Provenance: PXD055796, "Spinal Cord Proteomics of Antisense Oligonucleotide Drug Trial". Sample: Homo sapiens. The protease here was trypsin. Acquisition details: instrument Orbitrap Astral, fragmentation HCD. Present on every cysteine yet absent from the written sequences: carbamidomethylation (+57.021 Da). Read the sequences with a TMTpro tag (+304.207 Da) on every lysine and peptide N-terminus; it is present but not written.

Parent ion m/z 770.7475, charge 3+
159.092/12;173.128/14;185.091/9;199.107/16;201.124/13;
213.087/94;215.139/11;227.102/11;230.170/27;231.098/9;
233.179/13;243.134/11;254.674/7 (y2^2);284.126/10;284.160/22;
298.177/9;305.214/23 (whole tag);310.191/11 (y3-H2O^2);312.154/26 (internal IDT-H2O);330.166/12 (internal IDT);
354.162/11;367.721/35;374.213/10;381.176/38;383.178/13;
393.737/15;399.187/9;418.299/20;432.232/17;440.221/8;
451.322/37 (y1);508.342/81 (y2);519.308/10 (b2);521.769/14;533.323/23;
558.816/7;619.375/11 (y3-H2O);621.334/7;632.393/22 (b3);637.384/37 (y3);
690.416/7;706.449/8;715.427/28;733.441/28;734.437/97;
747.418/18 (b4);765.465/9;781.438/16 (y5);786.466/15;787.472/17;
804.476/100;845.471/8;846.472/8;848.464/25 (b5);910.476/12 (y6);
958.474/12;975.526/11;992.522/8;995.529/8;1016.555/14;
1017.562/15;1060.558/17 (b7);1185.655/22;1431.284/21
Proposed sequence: VDIDTPDINIEGSEGK
Confidence: 0.99
Modified residues: only the fixed ones
Elemental formula: C87[13C]14H166N20[15N]4O36
Mass error: -1.8 ppm
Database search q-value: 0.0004
Protein: Neuroblast differentiation-associated protein AHNAK (AHNAK, Q09666)
Position in protein: 3712-3727
Taxon: Homo sapiens
Order taken from the database: V1-D2, P6-D7, I8-I10, G12-S13
Probably co-isolated: IDVTAPDVSIEEPEGK [z=3] - 533.323 = b2, 733.441 = b4, 734.437 = y4, 804.476 = b5, 992.522 = y6, 1016.555 = b7